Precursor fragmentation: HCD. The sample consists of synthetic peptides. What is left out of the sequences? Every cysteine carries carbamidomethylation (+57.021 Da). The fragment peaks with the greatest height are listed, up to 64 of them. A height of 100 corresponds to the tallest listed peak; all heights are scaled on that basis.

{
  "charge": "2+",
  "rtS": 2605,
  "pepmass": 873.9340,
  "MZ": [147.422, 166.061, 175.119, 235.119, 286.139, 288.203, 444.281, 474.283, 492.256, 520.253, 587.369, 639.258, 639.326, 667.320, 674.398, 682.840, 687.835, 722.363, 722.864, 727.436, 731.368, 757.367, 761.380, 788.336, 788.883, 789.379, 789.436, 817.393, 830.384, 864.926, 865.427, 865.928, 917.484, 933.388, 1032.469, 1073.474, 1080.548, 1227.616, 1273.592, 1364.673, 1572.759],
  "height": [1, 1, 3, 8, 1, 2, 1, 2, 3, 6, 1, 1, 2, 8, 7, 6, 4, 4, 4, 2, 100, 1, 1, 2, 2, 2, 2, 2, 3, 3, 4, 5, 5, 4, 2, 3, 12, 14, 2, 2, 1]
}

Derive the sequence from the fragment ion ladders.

For the precursor at m/z 873.9340 in charge state 2+, the neutral mass is 1745.853 Da.

From a start of water plus a proton (19.018), the y ions read from the C-terminal end:
y1 175.119: +156.101 = R
y2 288.203: +113.084 = L/I
y3 474.283: +186.080 = W
y4 587.369: +113.086 = L/I
y5 674.398: +87.029 = S
y7 917.484: +243.086 = a gap that may be D + Q, or E + N, or G + W (this step gives no order)
y8 1080.548: +163.064 = Y
y9 1227.616: +147.068 = F
y10 1364.673: +137.057 = H
Remainder from the last y ion to MH+: 382.19 = an unread stretch

b series (read from the N-terminus; start 1.007, a proton):
b(n) 286.139: +285.132 = a gap that may be E + R, or V + W (this step gives no order)
b(n) 520.253: +234.114 = a gap that may be A + Y, or F + S, or H + P (this step gives no order)
b(n) 667.320: +147.067 = F
b(n) 830.384: +163.064 = Y
b(n) 1073.474: +243.090 = a gap that may be D + Q, or E + N, or G + W (this step gives no order)
b(n) 1273.592: +200.118 = a gap that may be L/I + S, or T + V (this step gives no order)
b(n) 1572.759: +299.167 = a gap that may be L/I + W (this step gives no order)
Remainder from the last b ion to MH+ minus water: 156.09 = R

Given the precursor mass, the b ion at 286.139 and the y ion at 1364.673 break bonds that are 97.06 apart: P

Together the steps give (285.132 Da)PHFY(243.090 Da)SLWLR, with each open stretch written as its mass. Mass does not tell L from I, so L stands for either.

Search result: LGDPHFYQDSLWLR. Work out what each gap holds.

285.132 = LGD (calculated 285.132)
243.090 = QD (calculated 243.086)
The whole peptide comes to 1745.853 Da, against 1745.853 measured.

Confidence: 0.99
Assigned peaks:
y1 175.12
internal PH 235.12
b3 286.14
y2 288.20
y3 474.28
a5 492.26
b5 520.25
y4 587.37
a6 639.33
b6 667.32
y5 674.40
y10++ 682.84
y11-H2O++ 722.36
y11-H2O++ M+1 722.86
y11++ 731.37
internal PHFYQD 788.34
y12++ 788.88
y12++ M+1 789.38
y13++ 817.39
b7 830.38
prec-H2O++ 864.93
prec-NH3++ 865.43
prec-NH3++ M+1 865.93
y7 917.48
b9 1073.47
y8 1080.55
y9 1227.62
b11 1273.59
y10 1364.67
b13 1572.76